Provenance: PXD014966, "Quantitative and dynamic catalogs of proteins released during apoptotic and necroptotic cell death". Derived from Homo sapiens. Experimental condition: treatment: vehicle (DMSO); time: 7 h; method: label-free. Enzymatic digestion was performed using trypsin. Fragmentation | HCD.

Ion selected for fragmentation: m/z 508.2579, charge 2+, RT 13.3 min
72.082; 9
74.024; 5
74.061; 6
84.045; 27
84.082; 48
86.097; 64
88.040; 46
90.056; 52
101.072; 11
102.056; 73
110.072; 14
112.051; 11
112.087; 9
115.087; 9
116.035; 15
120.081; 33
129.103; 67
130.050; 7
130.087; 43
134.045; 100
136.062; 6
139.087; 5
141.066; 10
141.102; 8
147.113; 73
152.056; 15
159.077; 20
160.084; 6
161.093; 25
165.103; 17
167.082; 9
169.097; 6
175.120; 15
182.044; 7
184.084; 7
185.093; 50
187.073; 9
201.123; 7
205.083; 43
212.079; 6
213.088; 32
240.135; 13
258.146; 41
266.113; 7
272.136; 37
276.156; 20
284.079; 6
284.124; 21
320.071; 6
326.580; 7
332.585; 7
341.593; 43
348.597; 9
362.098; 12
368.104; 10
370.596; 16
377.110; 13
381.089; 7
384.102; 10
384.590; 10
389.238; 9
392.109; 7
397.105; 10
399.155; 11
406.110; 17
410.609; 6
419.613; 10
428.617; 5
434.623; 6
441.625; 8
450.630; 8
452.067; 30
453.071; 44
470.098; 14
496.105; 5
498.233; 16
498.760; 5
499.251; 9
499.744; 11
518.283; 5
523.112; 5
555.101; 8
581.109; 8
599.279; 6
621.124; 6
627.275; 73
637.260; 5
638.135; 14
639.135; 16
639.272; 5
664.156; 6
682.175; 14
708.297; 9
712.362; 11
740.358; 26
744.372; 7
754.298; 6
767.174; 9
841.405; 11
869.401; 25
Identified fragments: 627.275 b5; 147.113 y1; 102.056 immonium E; 129.103 y1-H2O; 86.097 immonium L/I; 84.082 immonium K-NH3; 88.040 immonium D; 130.087 y1-NH3; 258.146 y2-H2O; 272.136 b2; 84.045 immonium E-H2O; 740.358 b6; 869.401 b7; 276.156 y2; 498.233 b4; 712.362 a6; 841.405 y7-H2O; 499.744 precursor-NH3(2+); 499.251 precursor-H2O(2+); 112.087 immonium R-NH3; 389.238 y3; 744.372 y6; 599.279 a5; 518.283 y4
Match: RDPEEIEK, probability 0.98
PTMs: none; Error: +3.0 ppm; Backbone bonds with an ion: 5 of 7; Measured neutral mass: 1014.501 Da; Termini: one end was not made by the enzyme; Order not fixed by the main ion series: R1-D2, P3-E4